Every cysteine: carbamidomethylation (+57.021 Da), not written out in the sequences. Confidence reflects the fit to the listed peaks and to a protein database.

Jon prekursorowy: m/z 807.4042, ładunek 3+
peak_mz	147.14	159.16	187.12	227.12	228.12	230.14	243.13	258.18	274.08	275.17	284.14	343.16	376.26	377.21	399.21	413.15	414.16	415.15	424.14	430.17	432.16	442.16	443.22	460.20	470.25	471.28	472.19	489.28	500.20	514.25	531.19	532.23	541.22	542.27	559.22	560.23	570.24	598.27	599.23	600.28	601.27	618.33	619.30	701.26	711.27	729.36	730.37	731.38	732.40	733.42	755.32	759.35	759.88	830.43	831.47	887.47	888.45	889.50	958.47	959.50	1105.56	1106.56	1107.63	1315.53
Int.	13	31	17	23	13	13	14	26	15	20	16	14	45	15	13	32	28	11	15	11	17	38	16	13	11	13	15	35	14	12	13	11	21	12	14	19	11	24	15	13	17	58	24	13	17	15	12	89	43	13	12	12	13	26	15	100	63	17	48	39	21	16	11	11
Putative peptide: EGSWVGLSSPEGEFAGVLELTQK, probability 99%
Chemical formula: C108H166N26O37
Precursor error: +0.0 ppm
Matched intensity: 65%
Species: Trichodesmium erythraeum
Neutral mass: 2419.191 Da
Assigned peaks: 147.14 = y1, 275.17 = y2, 376.26 = y3, 489.28 = y4, 618.33 = y5, 731.38 = y6, 830.43 = y7, 887.47 = y8, 958.47 = y9, 1105.56 = y10, 759.88 = y14(2+), 187.12 = b2, 274.08 = b3, 460.20 = b4, 559.22 = b5, 729.36 = b7, 1315.53 = b13, 471.28 = y4-18, 472.19 = y4-17, 601.27 = y5-17, 442.16 = b4-18, 541.22 = b5-18, 598.27 = b6-18, 432.16 = a4, 531.19 = a5, 711.27 = b7-18 or y13(2+), 159.16 = imm. W, 377.21 = y3 iso1, 619.30 = y5 iso1, 732.40 = y6 iso1, 831.47 = y7 iso1, 888.45 = y8 iso1, 1106.56 = y10 iso1

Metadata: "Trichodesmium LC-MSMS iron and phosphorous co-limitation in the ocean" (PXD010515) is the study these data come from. Organism of origin: Trichodesmium erythraeum IMS101. Experimental condition: strain: IMS101. Digestion enzyme: trypsin. The peptides were measured on Orbitrap Fusion. The fragment scans are low resolution (about ±0.5 m/z).